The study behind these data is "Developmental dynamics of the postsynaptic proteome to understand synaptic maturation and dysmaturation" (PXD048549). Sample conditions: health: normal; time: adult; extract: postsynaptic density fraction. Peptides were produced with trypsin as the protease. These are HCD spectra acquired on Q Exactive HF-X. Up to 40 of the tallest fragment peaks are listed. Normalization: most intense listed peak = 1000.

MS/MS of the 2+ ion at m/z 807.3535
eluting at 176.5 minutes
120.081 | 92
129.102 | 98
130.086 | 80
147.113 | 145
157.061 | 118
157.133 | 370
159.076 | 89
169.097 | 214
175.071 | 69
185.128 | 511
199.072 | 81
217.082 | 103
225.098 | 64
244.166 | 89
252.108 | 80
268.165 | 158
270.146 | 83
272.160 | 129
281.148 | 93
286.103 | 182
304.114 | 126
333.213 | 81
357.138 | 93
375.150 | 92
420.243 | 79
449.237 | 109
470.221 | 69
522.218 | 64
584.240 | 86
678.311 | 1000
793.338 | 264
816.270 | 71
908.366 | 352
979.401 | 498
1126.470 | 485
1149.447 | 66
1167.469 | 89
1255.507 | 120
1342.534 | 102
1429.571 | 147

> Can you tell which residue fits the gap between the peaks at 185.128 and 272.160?
It works out to 87.032, which fits serine (S) (residue mass 87.032).

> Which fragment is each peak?
147.113 is y(1) +K | 333.213 is y(3) +SV | 420.243 is y(4) +S | 678.311 is y(6) +PC[+58.0055] | 793.338 is y(7) +D | 908.366 is y(8) +D | 979.401 is y(9) +A | 1126.470 is y(10) +F | 1255.507 is y(11) +E | 1342.534 is y(12) +S | 1429.571 is y(13) +S | 185.128 is b(2) +IA | 272.160 is b(3) +S | 129.102 is y(1)-18 | 130.086 is y(1)-17 | 470.221 is b(5)-18 | 157.133 is a(2) | 244.166 is a(3) | 157.061 is int(SS-18) | 159.076 is int(AS) | 175.071 is int(SS) | 199.072 is int(SE-18) | 217.082 is int(SE) | 286.103 is int(SSE-18) | 304.114 is int(SSE) | 375.150 is int(ASSE) | 120.081 is immonium F

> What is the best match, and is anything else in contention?
- IASSEFADDPC[+58.0055]SSVK [secure, 99%]

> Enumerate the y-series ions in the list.
y1, y3, y4, y6, y7, y8, y9, y10, y11, y12 and y13.